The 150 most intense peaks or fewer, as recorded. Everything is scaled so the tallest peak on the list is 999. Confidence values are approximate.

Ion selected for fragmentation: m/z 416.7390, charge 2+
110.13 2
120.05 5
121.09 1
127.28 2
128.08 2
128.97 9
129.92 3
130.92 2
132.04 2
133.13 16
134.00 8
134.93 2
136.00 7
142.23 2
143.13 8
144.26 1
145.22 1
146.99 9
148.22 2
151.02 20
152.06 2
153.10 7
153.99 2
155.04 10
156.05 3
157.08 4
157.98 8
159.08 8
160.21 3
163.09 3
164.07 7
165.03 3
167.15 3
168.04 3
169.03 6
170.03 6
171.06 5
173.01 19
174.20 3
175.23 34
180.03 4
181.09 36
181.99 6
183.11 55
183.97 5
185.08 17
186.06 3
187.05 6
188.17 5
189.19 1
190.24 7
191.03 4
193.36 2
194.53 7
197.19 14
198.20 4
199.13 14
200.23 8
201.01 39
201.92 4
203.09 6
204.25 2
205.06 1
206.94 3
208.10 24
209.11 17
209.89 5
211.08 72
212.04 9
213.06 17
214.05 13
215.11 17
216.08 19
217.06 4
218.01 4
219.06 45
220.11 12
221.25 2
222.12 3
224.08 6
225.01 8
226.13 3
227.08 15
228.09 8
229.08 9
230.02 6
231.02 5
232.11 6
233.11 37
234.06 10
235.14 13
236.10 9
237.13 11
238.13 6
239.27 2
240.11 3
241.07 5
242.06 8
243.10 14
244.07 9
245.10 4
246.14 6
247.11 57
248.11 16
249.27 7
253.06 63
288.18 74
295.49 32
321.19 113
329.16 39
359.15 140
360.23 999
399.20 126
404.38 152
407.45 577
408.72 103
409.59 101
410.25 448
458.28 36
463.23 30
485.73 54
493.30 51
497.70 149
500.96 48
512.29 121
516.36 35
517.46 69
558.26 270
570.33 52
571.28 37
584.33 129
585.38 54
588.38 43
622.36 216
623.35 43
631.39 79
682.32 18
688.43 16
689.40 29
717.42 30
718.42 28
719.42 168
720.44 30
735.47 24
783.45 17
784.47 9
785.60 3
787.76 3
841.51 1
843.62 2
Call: LPEGDLGK(+4)
Confidence: 99%
Calculated monoisotopic mass: 831.4640 Da
Precursor mass error: -0.7 ppm
Intensity explained: 44%
Bonds covered: 5 of 7
Residues the ladder does not order: G4-D5, G7-K8
Marked peaks: a2 183.11, y2 208.10, b2 211.08, y3 321.19, y7++ 360.23, parent-H2O++ 407.45, parent-NH3++ 408.72, y5 493.30, b5 512.29, y6 622.36, y6 M+1 623.35, y7 719.42, y7 M+1 720.44

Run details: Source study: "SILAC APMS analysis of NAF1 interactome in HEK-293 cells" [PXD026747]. Sample origin: Homo sapiens. Proteolysis was carried out with trypsin. What were the spectra measured on? LTQ Orbitrap Elite. Fragments were measured at unit resolution, so match them within 0.5 m/z.